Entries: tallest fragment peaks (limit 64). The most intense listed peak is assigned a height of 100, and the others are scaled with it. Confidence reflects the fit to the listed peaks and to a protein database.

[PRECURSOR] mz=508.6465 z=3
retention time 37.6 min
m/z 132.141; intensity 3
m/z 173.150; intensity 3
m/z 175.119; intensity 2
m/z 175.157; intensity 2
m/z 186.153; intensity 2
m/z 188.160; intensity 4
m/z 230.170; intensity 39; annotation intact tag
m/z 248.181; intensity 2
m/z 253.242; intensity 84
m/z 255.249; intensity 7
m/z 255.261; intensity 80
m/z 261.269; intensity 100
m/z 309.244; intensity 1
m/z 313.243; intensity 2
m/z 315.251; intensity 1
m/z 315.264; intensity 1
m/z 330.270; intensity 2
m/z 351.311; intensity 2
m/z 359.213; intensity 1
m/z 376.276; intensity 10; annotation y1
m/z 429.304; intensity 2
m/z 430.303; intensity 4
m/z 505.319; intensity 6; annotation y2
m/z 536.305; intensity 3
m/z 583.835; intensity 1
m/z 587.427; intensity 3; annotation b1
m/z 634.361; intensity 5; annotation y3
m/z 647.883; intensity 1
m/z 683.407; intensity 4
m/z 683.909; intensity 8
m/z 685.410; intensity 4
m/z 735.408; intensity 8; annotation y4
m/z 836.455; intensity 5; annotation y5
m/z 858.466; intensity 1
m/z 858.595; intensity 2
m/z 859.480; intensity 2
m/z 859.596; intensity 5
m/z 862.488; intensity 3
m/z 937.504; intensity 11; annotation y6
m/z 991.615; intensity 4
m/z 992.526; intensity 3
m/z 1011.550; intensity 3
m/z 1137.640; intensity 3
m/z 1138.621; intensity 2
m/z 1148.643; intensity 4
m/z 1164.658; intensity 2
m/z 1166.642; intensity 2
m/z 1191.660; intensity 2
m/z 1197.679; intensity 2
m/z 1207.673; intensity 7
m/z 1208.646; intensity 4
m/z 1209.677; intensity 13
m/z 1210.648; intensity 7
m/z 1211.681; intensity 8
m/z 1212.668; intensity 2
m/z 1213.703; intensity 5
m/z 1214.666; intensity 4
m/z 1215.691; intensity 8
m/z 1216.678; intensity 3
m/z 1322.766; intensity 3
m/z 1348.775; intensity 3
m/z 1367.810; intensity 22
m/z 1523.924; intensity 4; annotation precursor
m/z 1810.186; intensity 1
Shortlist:
#1 [TMT6plex]-K[TMT6plex]TTTEEK[TMT6plex] [90%]
Modified residues: a TMT 6/10/11-plex tag on the N-terminus, a TMT 6/10/11-plex tag on K1 and a TMT 6/10/11-plex tag on K7
Calculated mass: 1522.9175 Da
Precursor mass error: +0.1 ppm
Intensity explained: 17%
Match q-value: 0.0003
Precursor neutral mass: 1522.918 Da

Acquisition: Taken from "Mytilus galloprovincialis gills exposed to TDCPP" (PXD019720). The origin of the sample is Mytilus galloprovincialis. Recorded for this sample: run type: fraction series; material: gills; mixed conditions: control, solvent control (acetone) and TDCPP 10 µg/L at 7 and 28 days; extract: high pH reversed-phase peptide fraction; fraction: fraction 4. The digesting enzyme was trypsin. Instrument = LTQ Orbitrap Elite.